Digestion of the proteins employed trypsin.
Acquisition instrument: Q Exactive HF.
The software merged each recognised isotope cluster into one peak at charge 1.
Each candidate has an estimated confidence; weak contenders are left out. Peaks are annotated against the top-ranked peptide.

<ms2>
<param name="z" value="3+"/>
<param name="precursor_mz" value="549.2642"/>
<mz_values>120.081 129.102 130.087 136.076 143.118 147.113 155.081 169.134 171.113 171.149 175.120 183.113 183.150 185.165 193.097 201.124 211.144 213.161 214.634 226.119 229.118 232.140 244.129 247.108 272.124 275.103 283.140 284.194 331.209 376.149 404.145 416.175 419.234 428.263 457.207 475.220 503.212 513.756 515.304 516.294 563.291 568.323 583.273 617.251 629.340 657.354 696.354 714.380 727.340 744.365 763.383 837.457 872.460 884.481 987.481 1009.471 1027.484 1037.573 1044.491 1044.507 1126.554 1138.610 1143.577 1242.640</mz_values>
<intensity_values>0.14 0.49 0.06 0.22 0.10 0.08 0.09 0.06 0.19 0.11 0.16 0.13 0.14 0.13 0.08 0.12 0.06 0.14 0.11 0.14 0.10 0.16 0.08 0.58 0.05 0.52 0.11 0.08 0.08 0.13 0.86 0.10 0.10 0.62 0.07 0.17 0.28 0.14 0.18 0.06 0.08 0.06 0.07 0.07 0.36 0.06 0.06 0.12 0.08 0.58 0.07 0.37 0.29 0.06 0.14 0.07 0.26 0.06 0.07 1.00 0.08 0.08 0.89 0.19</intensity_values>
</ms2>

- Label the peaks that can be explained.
  175.120 (y1+ +R) | 232.140 (y2+ +G) | 331.209 (y3+ +V) | 428.263 (y4+ +P) | 214.634 (y4++) | 629.340 (y6+ +NS) | 744.365 (y7+ +D) | 872.460 (y8+ +K) | 987.481 (y9+ +D) | 1044.507 (y10+ +G) | 1143.577 (y11+ +V) | 1242.640 (y12+ +V) | 275.103 (b2+ +(-17.03)-QY) | 404.145 (b3+ +E) | 503.212 (b4+ +V) | 727.340 (y7-NH3+) | 1027.484 (y10-NH3+) | 513.756 (y10-H2O++) | 1126.554 (y11-NH3+) | 563.291 (y11-H2O++) | 247.108 (a2+) | 376.149 (a3+) | 475.220 (a4+) | 201.124 (int(EV-CO)) | 229.118 (int(EV)) | 244.129 (int(DK)) | 272.124 (int(VGD)) | 416.175 (int(GDKD)) | 136.076 (immonium Y)

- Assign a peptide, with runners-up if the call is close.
  (-17.03)-QYEVVGDKDNSPVGR [99%]

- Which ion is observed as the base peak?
  The peak at m/z 1044.507 is assigned to y10+, which represents the last 10 residues (GDKDNSPVGR), charge 1+.

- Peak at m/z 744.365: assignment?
  The signal at m/z 744.365 is annotated y7+: the last 7 residues (DNSPVGR), charge 1+.

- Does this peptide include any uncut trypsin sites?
  1, C-terminal to K8.

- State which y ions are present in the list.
  y1, y2, y3, y4, y6, y7, y8, y9, y10, y11 and y12.